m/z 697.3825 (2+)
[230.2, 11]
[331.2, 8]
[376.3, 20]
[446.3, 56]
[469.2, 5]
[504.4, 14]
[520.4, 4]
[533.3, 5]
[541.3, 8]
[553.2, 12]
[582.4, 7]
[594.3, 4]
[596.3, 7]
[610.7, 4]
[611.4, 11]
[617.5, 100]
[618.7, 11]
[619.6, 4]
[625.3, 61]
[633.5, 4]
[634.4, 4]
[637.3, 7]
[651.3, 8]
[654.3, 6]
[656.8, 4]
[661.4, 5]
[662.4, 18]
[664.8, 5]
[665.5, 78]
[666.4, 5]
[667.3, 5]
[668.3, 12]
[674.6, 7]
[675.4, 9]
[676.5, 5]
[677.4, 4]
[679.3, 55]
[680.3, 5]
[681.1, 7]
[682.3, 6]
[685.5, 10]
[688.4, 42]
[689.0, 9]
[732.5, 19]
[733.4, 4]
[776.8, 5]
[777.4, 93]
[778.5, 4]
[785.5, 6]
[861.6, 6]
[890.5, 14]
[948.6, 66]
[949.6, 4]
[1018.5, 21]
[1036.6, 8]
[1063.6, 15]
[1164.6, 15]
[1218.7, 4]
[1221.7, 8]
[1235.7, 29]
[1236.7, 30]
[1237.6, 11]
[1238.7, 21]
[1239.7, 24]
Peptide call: [+229.1629]-TDSEDLQK[+229.1629] (prob. 99%)
Mods: a TMT 6/10/11-plex tag on the N-terminus and a TMT 6/10/11-plex tag on K8
Calculated monoisotopic mass: 1392.7502 Da
Mass error: +0.2 ppm
Share of listed intensity explained: 47%
Bonds covered: 7 of 7
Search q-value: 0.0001
Protein: Prolyl endopeptidase-like (PREPL, Q4J6C6)
Precursor neutral mass: 1392.750 Da
Order not shown by the fragments: none
Peak annotations:
[230.2, 11] n/a
[331.2, 8] b1
[376.3, 20] y1
[446.3, 56] b2
[469.2, 5] n/a
[504.4, 14] y2
[520.4, 4] n/a
[533.3, 5] b3
[541.3, 8] n/a
[553.2, 12] n/a
[582.4, 7] n/a
[594.3, 4] n/a
[596.3, 7] n/a
[610.7, 4] n/a
[611.4, 11] n/a
[617.5, 100] y3
[618.7, 11] n/a
[619.6, 4] n/a
[625.3, 61] n/a
[633.5, 4] n/a
[634.4, 4] n/a
[637.3, 7] n/a
[651.3, 8] n/a
[654.3, 6] n/a
[656.8, 4] n/a
[661.4, 5] n/a
[662.4, 18] b4
[664.8, 5] n/a
[665.5, 78] n/a
[666.4, 5] n/a
[667.3, 5] n/a
[668.3, 12] n/a
[674.6, 7] n/a
[675.4, 9] n/a
[676.5, 5] n/a
[677.4, 4] n/a
[679.3, 55] n/a
[680.3, 5] n/a
[681.1, 7] n/a
[682.3, 6] n/a
[685.5, 10] n/a
[688.4, 42] p-H2O++
[689.0, 9] n/a
[732.5, 19] y4
[733.4, 4] y4 13C
[776.8, 5] n/a
[777.4, 93] b5
[778.5, 4] b5 13C
[785.5, 6] n/a
[861.6, 6] y5
[890.5, 14] b6
[948.6, 66] y6
[949.6, 4] y6 13C
[1018.5, 21] b7
[1036.6, 8] n/a
[1063.6, 15] y7
[1164.6, 15] n/a
[1218.7, 4] n/a
[1221.7, 8] n/a
[1235.7, 29] n/a
[1236.7, 30] n/a
[1237.6, 11] n/a
[1238.7, 21] n/a
[1239.7, 24] n/a

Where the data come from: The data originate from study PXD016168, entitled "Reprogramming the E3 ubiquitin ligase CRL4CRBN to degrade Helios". Sample: Homo sapiens. Recorded for this sample: run type: fraction series; strain: Jurkat; material: cells; health: T-cell acute lymphoblastic leukemia cell line; time: 4 hours; tmt channels: vehicle (DMSO) x3, ALV1 1 µM, ALV2 1 µM; fraction: 14. The sample was digested using trypsin. The instrument in this experiment was Orbitrap Fusion Lumos; ions were fragmented by CID. Low-resolution MS/MS; allow 0.5 m/z on fragment masses.